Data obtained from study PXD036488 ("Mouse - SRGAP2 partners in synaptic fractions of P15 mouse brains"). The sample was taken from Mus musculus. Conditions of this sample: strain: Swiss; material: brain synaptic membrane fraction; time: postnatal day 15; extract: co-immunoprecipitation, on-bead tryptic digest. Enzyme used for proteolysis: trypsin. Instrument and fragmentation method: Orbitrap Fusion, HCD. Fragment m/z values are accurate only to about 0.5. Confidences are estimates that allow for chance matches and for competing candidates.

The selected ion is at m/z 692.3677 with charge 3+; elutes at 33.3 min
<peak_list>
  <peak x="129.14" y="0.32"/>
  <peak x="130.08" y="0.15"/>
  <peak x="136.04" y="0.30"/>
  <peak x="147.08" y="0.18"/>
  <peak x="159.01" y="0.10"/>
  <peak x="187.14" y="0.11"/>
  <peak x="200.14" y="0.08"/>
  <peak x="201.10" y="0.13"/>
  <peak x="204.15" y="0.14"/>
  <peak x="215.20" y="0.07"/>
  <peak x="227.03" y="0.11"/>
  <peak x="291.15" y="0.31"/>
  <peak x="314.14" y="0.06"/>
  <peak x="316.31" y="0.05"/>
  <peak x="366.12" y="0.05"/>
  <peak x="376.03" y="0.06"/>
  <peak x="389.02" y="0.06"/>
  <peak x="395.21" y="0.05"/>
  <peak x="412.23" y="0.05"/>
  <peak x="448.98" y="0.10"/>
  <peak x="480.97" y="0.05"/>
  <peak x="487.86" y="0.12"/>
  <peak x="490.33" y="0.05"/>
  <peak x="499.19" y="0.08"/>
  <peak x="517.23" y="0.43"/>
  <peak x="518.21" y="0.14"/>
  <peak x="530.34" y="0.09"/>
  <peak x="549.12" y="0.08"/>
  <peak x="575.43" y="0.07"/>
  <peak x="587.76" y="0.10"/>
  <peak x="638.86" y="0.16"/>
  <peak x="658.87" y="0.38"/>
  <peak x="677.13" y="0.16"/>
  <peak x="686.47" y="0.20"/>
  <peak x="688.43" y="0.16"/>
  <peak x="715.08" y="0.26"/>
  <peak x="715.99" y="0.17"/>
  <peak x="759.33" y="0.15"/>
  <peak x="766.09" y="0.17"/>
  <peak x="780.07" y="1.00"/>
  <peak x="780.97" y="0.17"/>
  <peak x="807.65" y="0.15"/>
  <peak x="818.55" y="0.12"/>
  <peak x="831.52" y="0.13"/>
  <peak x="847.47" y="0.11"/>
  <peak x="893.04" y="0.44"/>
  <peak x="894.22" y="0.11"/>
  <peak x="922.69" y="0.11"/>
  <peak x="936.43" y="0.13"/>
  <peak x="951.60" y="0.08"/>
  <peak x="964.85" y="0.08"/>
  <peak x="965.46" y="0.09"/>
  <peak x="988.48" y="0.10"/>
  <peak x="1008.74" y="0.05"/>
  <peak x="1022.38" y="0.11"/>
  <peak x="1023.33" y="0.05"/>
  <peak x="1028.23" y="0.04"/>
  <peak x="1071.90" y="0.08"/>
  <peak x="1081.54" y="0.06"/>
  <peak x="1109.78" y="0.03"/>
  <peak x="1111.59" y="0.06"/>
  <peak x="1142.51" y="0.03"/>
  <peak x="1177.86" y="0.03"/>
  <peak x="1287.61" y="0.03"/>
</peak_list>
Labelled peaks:
  147.08 y1 +K
  204.15 y2 +G
  291.15 y3 +S
  517.23 y5 +PE
  759.33 y7 +IE
  988.48 y10 +SAA
  412.23 b3 +RVR
  487.86 b8++
  587.76 b10++ +IS
  658.87 b12++ +AA
  780.07 b14++ +IE
  893.04 b16++ +PE
  936.43 b17++ +S
  965.46 b18++ +G
  187.14 y2-NH3
  499.19 y5-H2O
  395.21 b3-NH3
  129.14 a1
  686.47 prec-H2O+++
  518.21 y5 iso1
Candidate: RVREAQSFISAAIEPESGK
Probability correct: 99%
Error: +0.3 ppm; Explained intensity: 51%; Bonds covered: 9 of 18; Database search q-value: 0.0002; From protein: Splicing regulatory glutamine/lysine-rich protein 1 (Srek1, Q8BZX4); Measured neutral mass: 2074.081 Da